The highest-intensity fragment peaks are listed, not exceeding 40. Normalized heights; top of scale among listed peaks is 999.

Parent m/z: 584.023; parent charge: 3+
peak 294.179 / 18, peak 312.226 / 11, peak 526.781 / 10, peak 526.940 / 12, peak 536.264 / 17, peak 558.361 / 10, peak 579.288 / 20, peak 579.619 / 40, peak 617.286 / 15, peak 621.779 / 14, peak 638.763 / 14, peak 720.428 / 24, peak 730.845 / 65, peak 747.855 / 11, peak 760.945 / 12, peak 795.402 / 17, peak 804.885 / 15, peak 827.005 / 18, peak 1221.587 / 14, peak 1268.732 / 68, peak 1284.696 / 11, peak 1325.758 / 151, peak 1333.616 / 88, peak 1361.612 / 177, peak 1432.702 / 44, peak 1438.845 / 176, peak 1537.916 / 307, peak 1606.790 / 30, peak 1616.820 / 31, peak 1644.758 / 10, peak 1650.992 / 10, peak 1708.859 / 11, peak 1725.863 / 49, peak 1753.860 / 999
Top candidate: VIVIGPRPSSSVLNLAK
Match probability: 90%
Alternatives: n/a
Mods: none; Molecular formula: C79H140N22O22; Matched intensity: 30%; Cleavages seen: 6 of 16; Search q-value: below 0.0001; Observed mass: 1749.047 Da; Residues whose order the peaks leave open: P6-V12, L13-K17
Fragment matches: 1537.916 y15; 1438.845 y14; 1325.758 y13; 1268.732 y12; 760.945 y15-NH3++; 312.226 b3; 558.361 y5; 1650.992 y16

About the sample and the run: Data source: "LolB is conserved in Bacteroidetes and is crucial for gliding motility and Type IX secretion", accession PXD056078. Source organism: Flavobacterium johnsoniae. Digestion was done with trypsin. Instrument | timsTOF Pro.